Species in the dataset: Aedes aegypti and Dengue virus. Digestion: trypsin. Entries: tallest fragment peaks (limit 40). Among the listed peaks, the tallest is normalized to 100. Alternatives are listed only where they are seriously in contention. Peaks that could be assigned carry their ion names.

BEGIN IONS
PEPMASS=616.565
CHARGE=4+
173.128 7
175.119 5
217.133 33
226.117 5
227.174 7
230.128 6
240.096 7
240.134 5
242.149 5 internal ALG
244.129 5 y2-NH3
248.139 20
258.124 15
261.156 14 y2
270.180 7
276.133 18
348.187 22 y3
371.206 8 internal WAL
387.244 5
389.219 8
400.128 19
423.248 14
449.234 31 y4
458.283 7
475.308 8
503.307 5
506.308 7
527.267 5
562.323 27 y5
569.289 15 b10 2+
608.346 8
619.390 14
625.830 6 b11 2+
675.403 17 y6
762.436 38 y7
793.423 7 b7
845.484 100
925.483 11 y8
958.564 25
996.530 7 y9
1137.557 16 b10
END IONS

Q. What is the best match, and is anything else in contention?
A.
* KIDGHEISWALGC[Carbamidomethyl]AYSILTSNK 99%

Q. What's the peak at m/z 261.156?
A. m/z 261.156 corresponds to y2, i.e. the last 2 residues (NK), charge 1+.

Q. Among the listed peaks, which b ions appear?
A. b7, b10 and b11.

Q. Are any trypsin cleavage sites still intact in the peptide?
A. 1 altogether: after K1.